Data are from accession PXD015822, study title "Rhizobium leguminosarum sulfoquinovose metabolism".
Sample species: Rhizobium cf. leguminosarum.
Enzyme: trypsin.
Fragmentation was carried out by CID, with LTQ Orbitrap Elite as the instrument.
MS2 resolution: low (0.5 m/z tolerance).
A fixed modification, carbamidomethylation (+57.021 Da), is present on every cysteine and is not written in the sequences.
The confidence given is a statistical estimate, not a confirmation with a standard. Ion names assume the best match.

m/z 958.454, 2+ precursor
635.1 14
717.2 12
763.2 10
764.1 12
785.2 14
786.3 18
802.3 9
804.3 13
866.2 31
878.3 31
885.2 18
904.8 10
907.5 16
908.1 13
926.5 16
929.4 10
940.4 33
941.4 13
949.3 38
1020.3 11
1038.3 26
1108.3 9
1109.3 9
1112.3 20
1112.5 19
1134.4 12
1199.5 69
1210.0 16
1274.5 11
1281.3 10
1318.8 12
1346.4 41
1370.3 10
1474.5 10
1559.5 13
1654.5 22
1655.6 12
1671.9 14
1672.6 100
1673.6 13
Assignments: 635.1 -> y5+; 717.2 -> b6+; 764.1 -> y6+; 786.3 -> b7-H2O+; 802.3 -> y13++; 804.3 -> b7+; 866.2 -> y14++; 878.3 -> y7+; 1020.3 -> b9-H2O+; 1038.3 -> b9+; 1112.3 -> y9+; 1134.4 -> b10-H2O+; 1199.5 -> y10+; 1281.3 -> b11+; 1346.4 -> y11+; 1474.5 -> y12+; 1559.5 -> b13+; 1654.5 -> b14-H2O+; 1655.6 -> b14-H2O+ M+1; 1672.6 -> b14+; 1673.6 -> b14+ M+1
Proposed peptide: ALQEQFSYANEMM(+15.99)IPK (uncertain, 50%); ALQEQFSYANEM(+15.99)MIPK (uncertain, 45%)
Localization is not certain.